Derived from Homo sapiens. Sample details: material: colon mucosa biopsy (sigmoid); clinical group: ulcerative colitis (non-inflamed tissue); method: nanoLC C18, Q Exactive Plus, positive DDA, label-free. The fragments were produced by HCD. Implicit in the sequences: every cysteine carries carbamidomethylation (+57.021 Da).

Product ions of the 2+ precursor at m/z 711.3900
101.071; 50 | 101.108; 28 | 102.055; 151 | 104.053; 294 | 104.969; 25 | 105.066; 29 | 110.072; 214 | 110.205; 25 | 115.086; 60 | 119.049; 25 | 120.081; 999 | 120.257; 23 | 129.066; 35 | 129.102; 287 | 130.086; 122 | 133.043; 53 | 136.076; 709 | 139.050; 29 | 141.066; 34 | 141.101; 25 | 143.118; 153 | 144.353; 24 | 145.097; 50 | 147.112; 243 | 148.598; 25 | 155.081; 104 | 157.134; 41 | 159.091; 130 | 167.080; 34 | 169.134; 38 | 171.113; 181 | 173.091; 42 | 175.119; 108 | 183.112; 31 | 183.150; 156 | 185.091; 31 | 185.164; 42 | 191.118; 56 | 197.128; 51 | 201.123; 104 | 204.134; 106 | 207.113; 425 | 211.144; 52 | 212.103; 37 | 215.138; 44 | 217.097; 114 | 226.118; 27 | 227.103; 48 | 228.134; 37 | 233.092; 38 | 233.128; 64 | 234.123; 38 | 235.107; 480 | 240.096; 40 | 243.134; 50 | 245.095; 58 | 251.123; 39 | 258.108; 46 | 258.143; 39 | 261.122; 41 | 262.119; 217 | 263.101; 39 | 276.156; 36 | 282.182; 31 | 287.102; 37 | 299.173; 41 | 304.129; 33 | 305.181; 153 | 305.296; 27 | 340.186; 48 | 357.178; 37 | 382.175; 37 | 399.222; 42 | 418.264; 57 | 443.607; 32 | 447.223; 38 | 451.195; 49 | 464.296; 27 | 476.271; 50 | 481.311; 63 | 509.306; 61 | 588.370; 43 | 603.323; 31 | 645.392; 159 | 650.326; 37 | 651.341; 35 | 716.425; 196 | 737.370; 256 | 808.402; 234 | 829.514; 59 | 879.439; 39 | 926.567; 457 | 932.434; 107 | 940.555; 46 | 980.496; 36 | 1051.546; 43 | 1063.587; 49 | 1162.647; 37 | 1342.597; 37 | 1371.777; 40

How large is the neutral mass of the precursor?
Subtract 1.00728 from the m/z and multiply the result by 2: 1420.765 Da.

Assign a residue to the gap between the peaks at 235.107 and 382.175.
The residue mass of phenylalanine (F) is 147.068, which matches the gap of 147.068.

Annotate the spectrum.
y1 +K	147.11
y2 +G	204.13
y3 +T	305.18
y4 +L	418.26
y6 +GL	588.37
y7 +G	645.39
y8 +A	716.43
y9 +L	829.51
y10 +P	926.57
b2 +YA	235.11
b3 +F	382.18
y1-H2O	129.10
y1-NH3	130.09
b2-H2O	217.10
a2	207.11
AG-CO internal	101.07
AG internal	129.07
GL-CO internal	143.12
GL internal	171.11
PL-CO internal	183.15
LT-H2O internal	197.13
PL internal	211.14
NP internal	212.10
LT internal	215.14
GGL internal	228.13
FN-CO internal	234.12
FN internal	262.12
PLA internal	282.18
LAGG internal	299.17
PLAGGL internal	509.31
imm. K	101.11
imm. F	120.08
imm. Y	136.08

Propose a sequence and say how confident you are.
YAFNPLAGGLLTGK, probability 0.99

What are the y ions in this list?
y1, y2, y3, y4, y6, y7, y8, y9 and y10.

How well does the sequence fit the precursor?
-4.2 ppm, based on a calculated m/z of 711.3930.